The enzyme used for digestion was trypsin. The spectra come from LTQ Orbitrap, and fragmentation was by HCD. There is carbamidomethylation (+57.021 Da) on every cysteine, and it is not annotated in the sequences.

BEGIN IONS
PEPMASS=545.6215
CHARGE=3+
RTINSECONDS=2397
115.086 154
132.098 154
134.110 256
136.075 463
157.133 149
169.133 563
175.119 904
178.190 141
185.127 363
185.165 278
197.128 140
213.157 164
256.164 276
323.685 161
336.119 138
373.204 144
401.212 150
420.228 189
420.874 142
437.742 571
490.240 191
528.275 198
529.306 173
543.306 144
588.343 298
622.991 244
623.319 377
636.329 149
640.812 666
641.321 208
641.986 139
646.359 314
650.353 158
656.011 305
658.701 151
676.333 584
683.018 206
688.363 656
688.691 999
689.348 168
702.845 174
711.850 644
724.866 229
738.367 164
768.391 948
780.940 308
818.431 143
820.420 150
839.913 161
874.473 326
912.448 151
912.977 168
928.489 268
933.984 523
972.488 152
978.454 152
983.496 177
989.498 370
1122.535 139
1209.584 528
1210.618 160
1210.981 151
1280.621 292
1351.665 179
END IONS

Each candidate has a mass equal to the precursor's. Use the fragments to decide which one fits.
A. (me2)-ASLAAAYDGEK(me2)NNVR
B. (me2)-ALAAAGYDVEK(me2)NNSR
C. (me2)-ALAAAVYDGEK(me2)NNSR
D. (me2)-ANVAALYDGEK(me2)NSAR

Answer: B, (me2)-ALAAAGYDVEK(me2)NNSR. b and y ions matched to peaks: 4 for A, 15 for B, 13 for C and 2 for D.

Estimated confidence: strong
Annotated peaks: immonium Y (136.075), int. LA-CO (157.133), y1 (175.119), int. LA (185.127), a2 (185.165), b2 (213.157), int. LAA (256.164), y5 2+ (323.685), int. GYD (336.119), y7 2+ (437.742), y4 (490.240), y11 2+ (640.812), b7 (646.359), y12 2+ (676.333), y13-H2O 2+ (702.845), y13 2+ (711.850), y14 2+ (768.391), y7 (874.473), y8-NH3 (972.488), b10 (989.498), y10 (1209.584), y11 (1280.621), y12 (1351.665)